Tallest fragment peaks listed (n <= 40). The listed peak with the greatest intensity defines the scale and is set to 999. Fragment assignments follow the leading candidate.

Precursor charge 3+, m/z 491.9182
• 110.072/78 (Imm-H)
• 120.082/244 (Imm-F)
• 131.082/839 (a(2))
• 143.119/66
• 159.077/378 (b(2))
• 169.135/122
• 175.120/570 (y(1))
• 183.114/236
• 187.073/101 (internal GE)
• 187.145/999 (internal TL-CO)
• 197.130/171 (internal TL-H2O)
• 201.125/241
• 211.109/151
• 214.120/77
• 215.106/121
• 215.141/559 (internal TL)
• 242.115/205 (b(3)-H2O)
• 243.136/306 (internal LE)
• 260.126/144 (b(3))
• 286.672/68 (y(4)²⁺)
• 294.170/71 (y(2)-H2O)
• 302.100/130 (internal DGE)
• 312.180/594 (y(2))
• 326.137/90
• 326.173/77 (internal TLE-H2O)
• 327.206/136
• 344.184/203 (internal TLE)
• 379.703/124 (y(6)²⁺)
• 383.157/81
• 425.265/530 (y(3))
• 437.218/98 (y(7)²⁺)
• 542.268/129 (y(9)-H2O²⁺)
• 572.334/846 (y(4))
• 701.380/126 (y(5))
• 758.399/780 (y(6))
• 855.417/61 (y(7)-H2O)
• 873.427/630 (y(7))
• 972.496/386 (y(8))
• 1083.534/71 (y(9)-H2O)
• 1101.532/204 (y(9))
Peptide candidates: {"SATLEVDGEFLHR": "99%"}
Mods: none | Bond coverage: 11 of 12 | Species: Homo sapiens | Observed mass: 1472.733 Da | Order taken from the database: S1-A2

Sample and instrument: The specimen is from Homo sapiens. For these spectra the fragmentation method was HCD.